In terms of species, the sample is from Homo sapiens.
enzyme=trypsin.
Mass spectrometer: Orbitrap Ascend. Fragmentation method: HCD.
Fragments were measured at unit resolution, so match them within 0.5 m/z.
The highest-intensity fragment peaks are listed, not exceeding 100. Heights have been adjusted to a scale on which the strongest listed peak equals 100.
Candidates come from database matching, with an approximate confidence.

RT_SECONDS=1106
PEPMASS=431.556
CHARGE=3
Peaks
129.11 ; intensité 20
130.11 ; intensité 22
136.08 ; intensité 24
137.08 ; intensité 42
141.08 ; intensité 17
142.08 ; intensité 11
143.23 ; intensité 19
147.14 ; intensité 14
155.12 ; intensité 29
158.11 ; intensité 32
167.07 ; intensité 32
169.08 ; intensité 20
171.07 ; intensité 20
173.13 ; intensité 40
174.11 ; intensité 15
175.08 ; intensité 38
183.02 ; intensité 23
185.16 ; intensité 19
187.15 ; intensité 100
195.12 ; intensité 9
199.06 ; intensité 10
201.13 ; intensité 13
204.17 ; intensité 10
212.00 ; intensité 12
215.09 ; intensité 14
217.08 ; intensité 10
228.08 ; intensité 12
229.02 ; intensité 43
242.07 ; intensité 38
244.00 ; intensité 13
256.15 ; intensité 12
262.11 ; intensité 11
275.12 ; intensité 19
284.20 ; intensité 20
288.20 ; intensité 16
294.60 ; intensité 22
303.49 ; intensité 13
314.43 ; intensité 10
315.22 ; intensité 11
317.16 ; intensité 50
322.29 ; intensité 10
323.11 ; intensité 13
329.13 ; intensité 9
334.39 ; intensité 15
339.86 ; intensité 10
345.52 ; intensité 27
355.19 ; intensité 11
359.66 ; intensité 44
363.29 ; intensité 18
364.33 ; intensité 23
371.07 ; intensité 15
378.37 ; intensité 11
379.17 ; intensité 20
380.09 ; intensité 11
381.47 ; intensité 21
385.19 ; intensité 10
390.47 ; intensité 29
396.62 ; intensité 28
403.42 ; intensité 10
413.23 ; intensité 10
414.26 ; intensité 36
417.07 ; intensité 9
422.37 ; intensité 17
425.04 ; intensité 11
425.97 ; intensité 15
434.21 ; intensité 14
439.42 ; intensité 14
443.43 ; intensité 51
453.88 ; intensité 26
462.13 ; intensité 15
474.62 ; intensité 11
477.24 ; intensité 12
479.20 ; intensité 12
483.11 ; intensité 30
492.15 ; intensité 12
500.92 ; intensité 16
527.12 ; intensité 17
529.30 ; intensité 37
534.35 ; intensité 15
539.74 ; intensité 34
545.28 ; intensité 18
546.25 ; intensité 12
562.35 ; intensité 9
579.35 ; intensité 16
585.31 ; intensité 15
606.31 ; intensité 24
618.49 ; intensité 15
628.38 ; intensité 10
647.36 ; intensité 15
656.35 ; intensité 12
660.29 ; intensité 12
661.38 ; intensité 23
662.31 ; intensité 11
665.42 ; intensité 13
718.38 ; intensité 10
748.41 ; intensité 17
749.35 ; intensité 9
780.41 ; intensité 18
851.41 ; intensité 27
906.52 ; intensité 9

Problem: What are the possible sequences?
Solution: TIINADK(+8.01)DGDGR(+10.01)
Confidence in the match: 0.99

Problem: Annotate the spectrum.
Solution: a2 (187.15); y2 (242.07); y5 (529.30); y4 (414.26); y10²⁺ (539.74); y1-H2O (167.07); y9²⁺ (483.11); y8 (851.41); y1 (185.16); y7 (780.41); b2 (215.09); y6 (665.42); b6 (628.38)

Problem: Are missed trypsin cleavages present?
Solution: No missed sites.